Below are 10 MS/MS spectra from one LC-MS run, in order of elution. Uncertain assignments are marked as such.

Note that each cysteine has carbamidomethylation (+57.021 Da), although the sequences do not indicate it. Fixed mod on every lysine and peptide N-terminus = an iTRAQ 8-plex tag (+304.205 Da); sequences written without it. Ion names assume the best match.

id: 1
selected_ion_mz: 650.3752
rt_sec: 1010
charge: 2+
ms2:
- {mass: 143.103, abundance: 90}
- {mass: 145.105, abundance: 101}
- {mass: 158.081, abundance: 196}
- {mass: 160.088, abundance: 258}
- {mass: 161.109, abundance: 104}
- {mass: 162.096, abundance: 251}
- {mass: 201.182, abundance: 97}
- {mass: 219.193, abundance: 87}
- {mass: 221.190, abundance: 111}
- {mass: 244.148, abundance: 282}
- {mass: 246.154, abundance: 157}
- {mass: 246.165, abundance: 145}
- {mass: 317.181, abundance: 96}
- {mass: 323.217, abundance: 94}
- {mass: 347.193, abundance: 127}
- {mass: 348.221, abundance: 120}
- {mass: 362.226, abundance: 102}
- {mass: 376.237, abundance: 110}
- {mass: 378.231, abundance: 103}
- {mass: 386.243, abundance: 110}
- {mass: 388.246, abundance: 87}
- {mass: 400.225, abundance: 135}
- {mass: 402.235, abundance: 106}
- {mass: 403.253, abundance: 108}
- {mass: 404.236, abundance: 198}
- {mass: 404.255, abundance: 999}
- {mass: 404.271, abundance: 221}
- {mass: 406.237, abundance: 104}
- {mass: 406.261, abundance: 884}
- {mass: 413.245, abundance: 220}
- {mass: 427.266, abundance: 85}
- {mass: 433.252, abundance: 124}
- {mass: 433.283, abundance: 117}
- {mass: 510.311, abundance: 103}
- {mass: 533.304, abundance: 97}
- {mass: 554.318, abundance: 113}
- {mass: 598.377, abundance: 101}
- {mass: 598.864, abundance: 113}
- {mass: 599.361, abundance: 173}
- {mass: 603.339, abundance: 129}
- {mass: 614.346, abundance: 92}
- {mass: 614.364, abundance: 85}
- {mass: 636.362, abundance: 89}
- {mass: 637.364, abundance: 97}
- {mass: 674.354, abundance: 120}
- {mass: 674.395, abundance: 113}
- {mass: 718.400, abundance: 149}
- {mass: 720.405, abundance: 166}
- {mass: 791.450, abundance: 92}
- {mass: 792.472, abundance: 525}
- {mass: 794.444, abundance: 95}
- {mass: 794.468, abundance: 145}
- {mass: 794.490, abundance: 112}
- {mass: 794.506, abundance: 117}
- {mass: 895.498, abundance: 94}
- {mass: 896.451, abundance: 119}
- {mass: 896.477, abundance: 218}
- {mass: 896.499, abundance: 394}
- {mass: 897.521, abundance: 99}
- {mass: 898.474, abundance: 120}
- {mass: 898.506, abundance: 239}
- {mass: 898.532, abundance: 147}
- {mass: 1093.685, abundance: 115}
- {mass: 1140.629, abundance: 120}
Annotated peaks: -
Assignment: not identified

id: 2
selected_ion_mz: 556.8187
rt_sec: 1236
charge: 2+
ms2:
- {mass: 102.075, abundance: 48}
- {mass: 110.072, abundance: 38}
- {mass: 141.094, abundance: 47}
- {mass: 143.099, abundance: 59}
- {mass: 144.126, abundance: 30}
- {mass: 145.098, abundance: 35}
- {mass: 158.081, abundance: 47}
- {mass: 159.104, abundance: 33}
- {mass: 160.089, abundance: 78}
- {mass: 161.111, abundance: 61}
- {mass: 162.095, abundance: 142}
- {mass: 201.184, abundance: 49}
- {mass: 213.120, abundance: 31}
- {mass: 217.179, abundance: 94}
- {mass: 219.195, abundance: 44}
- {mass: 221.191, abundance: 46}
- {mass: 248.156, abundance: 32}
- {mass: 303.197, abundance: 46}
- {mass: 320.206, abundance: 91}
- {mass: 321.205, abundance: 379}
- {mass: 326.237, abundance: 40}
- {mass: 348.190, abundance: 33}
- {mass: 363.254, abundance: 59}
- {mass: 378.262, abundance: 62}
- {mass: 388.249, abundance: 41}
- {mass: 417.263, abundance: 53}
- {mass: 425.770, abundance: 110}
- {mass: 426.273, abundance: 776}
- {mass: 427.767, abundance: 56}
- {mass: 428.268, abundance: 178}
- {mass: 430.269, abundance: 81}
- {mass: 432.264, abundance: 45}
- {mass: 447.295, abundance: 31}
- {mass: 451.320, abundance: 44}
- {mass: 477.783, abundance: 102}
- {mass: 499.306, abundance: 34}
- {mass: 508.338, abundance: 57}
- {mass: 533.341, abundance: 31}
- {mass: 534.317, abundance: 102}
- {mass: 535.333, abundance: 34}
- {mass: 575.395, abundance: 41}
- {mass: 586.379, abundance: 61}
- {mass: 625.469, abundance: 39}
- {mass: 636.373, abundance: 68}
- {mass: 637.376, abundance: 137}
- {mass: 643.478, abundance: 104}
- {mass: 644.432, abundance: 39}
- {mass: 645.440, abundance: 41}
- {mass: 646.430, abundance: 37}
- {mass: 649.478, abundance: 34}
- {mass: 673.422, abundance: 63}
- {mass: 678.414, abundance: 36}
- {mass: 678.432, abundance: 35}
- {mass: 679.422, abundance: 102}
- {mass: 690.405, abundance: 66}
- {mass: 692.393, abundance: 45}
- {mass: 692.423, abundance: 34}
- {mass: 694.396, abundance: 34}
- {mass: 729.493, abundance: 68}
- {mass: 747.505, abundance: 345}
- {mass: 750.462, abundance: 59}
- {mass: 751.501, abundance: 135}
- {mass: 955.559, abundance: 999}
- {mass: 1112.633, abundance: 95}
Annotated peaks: -
Assignment: unidentified

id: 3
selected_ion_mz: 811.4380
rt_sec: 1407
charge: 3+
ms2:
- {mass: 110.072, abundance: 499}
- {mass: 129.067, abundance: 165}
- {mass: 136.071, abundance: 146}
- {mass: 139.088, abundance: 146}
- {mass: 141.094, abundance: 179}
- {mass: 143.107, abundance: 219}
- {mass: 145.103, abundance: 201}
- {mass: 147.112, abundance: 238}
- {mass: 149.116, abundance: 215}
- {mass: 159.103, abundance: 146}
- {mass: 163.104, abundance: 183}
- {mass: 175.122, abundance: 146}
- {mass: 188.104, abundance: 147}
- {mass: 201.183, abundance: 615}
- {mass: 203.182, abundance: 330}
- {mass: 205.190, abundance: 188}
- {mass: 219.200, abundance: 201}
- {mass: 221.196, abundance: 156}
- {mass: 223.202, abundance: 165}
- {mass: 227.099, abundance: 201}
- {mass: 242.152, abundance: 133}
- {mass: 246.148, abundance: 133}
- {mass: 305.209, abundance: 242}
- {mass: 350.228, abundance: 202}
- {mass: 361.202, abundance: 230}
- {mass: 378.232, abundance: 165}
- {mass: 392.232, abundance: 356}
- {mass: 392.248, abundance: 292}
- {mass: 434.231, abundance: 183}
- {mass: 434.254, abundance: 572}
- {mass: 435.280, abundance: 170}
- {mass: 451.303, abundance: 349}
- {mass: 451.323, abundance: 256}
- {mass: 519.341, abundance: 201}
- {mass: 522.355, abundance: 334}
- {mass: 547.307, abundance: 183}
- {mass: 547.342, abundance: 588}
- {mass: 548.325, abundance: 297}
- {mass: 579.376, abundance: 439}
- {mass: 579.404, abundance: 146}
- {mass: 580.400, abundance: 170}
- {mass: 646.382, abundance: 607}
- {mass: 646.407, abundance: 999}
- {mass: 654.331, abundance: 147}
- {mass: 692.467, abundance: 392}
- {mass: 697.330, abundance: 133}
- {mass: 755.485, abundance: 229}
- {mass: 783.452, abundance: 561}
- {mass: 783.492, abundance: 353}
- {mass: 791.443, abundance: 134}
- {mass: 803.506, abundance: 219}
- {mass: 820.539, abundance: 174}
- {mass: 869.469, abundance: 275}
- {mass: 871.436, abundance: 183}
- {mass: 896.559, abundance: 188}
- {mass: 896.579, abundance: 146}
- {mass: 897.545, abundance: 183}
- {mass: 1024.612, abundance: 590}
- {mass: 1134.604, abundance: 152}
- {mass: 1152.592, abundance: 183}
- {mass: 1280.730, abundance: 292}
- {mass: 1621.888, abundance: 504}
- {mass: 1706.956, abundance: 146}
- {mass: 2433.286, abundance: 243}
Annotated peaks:
ion	m/z
y1	175.122
y8	869.469
b1	434.254
b4	783.452
b4^2	392.232
b5	896.559
Imm-H	110.072
Assignment: EHVLLGRAGGPDGPWGVGTPR
Certainty: speculative, 30%
Runners-up: KHEQQQTSRQPDWR, speculative, 10%
The fragments do not clearly separate these candidates.

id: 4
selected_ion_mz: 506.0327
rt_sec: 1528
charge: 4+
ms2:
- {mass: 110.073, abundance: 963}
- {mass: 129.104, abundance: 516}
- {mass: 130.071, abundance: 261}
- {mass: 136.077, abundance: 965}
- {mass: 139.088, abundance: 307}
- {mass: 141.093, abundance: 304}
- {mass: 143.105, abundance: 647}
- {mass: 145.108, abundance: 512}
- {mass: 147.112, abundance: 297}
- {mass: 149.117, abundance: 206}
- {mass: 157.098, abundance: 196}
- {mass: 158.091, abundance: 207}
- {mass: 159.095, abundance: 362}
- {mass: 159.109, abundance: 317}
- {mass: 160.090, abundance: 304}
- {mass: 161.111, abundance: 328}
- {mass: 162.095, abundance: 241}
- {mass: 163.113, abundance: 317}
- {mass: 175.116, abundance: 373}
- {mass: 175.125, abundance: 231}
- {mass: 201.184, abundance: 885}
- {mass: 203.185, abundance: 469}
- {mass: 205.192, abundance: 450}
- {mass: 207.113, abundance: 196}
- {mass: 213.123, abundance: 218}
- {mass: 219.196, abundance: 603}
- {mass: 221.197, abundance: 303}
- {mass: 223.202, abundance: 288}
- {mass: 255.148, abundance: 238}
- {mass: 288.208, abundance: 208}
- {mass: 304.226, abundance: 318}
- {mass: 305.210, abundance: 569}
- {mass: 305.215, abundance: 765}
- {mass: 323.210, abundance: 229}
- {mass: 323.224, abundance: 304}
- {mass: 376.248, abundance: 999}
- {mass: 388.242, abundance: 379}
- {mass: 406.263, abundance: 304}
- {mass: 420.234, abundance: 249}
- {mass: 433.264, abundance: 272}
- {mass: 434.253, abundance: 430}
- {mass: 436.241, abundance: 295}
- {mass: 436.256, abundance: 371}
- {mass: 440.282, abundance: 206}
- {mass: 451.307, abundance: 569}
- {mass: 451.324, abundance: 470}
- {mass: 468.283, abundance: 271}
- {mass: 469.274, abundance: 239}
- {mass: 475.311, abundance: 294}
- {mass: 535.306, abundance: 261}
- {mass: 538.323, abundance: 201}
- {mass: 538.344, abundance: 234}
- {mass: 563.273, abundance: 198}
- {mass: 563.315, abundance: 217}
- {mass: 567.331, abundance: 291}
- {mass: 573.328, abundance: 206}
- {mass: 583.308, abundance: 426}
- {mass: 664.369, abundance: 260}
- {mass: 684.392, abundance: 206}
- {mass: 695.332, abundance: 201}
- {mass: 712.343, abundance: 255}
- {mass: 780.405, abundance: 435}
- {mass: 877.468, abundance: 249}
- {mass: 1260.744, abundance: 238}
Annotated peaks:
ion	m/z
y1	175.116
y2	288.208
y6	780.405
y7	877.468
b1	468.283
b2	583.308
b3	712.343
y1-17	158.091
a1	440.282
Imm-Y	136.077
whole tag	305.215
Assignment: YDEKPPYTMLR
Certainty: fair, 75%
Runners-up: -

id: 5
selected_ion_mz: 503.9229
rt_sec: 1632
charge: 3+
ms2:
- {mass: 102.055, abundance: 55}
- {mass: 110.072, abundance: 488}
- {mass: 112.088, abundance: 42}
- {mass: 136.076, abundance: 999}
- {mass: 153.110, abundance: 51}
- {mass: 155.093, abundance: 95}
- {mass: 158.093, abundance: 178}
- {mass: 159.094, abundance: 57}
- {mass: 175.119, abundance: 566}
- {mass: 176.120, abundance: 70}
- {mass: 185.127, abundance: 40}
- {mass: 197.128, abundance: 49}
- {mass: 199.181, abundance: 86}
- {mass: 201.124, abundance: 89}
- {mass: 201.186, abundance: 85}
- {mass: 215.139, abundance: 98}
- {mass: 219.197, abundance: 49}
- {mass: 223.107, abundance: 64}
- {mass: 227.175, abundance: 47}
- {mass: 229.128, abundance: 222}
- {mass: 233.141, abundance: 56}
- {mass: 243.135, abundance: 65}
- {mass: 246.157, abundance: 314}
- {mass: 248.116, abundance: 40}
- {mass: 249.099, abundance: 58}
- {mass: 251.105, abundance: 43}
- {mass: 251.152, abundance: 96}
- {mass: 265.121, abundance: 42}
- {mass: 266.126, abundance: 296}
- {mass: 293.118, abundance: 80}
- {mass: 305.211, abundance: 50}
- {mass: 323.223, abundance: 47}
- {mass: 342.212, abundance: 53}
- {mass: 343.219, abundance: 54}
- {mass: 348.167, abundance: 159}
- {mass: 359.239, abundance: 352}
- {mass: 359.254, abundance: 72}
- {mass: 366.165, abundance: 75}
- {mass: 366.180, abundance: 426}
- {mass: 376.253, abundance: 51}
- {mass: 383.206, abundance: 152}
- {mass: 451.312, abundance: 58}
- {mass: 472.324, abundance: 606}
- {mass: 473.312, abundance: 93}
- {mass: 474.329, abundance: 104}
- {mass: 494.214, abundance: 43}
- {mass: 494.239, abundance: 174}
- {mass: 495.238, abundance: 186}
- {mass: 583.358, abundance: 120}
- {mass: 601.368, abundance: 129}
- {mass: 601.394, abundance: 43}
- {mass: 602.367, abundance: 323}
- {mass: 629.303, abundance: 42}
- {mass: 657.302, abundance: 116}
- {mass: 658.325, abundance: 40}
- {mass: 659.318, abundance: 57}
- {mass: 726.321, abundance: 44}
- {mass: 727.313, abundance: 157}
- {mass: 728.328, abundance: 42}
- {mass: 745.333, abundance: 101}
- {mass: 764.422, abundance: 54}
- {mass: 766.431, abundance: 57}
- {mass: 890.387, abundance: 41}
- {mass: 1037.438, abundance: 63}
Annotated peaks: -
Assignment: none found

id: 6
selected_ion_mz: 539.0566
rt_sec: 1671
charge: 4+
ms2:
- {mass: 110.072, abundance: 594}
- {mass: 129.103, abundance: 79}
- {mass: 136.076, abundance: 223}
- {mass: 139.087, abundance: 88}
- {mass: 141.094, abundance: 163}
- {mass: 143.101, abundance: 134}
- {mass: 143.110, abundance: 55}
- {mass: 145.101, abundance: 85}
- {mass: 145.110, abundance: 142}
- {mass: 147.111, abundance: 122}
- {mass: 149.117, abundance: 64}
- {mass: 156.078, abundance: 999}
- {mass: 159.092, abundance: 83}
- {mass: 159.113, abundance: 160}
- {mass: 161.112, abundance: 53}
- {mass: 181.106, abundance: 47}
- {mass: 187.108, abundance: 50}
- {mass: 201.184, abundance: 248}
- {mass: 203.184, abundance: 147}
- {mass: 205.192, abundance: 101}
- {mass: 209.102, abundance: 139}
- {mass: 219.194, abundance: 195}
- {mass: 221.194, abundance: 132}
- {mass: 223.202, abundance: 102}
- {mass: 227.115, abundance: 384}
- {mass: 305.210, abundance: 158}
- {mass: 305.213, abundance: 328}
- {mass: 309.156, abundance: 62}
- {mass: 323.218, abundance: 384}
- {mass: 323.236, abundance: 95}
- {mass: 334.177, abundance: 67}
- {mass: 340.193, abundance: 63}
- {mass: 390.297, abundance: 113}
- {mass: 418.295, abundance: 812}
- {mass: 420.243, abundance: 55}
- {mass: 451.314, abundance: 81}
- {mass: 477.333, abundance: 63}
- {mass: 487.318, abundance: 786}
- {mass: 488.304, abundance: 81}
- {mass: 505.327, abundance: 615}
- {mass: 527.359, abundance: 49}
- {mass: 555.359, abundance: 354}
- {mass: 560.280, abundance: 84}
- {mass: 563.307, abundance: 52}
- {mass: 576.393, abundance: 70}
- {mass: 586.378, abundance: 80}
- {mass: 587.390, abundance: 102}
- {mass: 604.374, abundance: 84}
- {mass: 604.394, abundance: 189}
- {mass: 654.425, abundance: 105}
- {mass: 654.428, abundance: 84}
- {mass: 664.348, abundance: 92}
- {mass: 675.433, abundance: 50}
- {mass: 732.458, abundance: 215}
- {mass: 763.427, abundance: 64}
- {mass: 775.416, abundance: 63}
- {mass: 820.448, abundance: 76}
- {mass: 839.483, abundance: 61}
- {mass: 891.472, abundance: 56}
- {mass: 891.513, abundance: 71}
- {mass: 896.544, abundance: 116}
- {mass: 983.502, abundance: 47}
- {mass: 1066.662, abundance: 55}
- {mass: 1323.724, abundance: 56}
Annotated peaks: -
Assignment: no peptide assigned

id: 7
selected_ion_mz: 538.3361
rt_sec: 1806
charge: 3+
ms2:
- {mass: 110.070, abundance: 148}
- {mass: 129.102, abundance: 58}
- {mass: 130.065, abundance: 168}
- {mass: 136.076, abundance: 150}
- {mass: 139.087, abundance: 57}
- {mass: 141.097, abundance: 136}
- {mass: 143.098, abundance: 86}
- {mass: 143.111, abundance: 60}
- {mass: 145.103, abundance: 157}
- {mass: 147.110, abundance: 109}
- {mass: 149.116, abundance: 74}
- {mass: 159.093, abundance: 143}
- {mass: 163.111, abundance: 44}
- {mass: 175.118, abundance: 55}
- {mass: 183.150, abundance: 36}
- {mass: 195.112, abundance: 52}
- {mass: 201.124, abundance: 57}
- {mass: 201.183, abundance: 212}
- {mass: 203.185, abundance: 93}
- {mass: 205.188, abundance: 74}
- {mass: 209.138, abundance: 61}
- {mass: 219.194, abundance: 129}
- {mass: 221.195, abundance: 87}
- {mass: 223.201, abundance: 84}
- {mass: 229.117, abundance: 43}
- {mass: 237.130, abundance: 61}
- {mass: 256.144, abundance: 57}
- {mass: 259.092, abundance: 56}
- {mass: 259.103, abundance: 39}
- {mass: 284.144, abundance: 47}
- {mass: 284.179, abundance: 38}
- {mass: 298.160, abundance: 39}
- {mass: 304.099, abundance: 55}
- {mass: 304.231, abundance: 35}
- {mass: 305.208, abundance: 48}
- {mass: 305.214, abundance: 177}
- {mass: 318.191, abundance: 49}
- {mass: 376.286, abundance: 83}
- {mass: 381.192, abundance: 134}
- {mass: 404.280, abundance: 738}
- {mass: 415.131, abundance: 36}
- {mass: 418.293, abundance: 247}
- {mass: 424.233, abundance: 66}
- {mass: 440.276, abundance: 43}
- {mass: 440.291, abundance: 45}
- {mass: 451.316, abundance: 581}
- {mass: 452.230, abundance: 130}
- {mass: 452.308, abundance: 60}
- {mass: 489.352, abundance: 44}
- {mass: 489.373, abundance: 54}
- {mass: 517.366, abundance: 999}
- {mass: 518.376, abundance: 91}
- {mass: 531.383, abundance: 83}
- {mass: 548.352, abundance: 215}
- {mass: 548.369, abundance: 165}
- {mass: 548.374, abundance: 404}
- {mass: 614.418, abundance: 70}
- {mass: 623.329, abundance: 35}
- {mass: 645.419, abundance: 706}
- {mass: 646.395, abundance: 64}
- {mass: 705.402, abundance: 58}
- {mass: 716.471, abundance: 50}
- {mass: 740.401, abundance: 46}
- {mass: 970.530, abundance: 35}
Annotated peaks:
ion	m/z
y1	451.316
y2	548.369
y3	645.419
y4	716.471
b1	404.280
b2	517.366
b3	614.418
a1	376.286
a2	489.373
PP internal	195.112
PPW internal	381.192
PPWA internal	452.230
Imm-W	159.093
whole tag	305.214
Assignment: VIPPWAPPK
Certainty: good, 95%
Runners-up: -
Mods: only the fixed ones | Monoisotopic mass: 1611.9962 Da | Order not fixed by the main ion series: P4-W5

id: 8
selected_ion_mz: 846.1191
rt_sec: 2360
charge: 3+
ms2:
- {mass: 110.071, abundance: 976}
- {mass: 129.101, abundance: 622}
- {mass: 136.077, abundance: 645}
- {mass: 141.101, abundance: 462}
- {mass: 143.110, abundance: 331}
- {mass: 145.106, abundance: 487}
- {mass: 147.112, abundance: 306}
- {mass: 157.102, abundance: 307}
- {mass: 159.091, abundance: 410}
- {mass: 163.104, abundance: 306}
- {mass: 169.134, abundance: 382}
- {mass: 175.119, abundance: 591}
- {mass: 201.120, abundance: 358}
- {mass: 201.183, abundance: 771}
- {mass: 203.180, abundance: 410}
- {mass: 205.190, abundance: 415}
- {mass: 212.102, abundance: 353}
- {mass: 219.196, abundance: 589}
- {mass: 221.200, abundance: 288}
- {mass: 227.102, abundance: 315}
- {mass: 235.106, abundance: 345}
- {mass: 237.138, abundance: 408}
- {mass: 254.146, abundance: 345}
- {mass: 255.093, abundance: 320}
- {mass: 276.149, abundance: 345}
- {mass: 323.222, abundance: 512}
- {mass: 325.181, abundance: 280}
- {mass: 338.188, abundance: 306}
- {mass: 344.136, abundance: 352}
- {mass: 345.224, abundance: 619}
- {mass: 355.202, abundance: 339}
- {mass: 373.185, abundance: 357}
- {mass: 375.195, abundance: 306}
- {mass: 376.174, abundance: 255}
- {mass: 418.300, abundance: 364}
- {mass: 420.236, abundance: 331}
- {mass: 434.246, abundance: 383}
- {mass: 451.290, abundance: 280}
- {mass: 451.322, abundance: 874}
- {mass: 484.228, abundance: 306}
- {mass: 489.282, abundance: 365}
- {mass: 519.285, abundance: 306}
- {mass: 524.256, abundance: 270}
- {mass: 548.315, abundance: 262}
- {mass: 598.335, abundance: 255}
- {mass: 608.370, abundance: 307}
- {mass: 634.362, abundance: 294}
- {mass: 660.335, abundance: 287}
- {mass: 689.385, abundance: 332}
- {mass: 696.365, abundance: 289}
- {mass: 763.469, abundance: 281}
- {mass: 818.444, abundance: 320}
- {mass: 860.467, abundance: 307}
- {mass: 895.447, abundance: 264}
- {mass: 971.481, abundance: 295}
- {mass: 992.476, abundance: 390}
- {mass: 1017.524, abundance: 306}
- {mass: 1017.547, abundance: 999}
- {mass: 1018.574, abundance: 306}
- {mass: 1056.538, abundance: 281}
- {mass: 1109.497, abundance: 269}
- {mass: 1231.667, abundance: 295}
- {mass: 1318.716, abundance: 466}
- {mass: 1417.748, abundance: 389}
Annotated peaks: -
Assignment: unassigned

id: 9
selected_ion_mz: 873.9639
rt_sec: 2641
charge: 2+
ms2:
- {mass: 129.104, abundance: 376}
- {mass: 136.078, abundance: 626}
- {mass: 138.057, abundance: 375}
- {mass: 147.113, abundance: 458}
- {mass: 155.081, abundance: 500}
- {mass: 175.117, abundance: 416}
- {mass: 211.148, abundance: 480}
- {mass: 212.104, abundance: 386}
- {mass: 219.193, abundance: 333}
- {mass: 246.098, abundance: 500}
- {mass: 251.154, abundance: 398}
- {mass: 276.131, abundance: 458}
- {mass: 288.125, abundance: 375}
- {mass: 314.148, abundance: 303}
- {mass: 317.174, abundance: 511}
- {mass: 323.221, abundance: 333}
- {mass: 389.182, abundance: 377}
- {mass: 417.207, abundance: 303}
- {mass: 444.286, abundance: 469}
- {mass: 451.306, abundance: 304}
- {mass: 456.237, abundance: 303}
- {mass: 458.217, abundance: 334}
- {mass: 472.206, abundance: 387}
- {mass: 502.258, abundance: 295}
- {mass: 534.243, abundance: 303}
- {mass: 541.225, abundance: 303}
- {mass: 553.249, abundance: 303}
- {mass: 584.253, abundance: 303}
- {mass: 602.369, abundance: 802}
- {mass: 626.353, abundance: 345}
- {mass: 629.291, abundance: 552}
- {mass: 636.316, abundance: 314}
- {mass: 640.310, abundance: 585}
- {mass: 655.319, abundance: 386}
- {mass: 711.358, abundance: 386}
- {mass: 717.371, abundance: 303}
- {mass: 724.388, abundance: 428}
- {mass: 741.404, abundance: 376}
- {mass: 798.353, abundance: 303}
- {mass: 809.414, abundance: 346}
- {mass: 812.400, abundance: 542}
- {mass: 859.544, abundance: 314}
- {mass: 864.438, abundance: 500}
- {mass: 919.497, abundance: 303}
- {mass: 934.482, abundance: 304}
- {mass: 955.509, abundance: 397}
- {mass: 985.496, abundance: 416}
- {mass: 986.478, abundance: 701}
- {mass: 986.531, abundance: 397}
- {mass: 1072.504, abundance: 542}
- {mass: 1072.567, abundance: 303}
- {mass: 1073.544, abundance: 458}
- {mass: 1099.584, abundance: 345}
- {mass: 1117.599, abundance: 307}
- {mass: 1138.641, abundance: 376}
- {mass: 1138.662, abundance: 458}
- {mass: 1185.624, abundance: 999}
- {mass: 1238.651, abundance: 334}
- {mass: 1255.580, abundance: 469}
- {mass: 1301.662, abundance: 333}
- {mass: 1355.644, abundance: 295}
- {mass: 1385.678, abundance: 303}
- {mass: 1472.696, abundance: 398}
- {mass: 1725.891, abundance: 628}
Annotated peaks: -
Assignment: unassigned

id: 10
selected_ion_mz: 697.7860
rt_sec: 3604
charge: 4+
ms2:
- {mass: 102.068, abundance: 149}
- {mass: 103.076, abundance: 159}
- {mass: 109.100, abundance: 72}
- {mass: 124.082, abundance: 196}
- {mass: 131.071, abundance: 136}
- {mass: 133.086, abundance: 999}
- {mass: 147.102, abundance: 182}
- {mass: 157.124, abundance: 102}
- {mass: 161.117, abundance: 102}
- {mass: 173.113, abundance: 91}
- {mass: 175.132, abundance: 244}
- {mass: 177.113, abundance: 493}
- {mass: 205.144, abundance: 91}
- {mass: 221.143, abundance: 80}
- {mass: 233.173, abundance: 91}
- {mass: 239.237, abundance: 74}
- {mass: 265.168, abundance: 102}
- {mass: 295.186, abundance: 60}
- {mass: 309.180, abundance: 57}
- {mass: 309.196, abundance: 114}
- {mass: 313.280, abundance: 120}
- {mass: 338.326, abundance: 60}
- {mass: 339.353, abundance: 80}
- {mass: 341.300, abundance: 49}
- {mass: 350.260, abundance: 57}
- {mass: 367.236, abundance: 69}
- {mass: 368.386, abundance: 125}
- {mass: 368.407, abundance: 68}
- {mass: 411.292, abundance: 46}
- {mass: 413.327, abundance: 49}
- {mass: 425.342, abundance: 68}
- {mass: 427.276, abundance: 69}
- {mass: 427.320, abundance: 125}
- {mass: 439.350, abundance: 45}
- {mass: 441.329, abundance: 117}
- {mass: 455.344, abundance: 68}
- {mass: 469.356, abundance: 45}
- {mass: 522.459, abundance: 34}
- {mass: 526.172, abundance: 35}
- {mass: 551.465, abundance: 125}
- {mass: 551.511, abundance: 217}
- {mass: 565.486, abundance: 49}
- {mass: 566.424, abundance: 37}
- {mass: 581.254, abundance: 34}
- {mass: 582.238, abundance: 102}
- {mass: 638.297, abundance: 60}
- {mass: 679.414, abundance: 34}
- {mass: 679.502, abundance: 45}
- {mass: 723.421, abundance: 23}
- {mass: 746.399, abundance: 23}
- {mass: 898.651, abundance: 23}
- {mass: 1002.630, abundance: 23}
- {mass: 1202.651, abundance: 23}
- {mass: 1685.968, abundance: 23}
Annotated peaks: -
Assignment: no reliable match

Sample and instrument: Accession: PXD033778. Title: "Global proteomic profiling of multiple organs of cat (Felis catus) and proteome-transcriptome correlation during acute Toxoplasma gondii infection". The origin of the sample is Felis catus. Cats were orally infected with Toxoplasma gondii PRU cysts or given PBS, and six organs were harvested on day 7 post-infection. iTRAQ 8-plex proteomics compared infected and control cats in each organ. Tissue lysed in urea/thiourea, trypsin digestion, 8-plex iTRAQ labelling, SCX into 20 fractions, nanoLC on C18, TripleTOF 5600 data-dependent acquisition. Conditions of this sample: time: 7 days post-infection. The digestion used trypsin. Source instrument: TripleTOF 5600.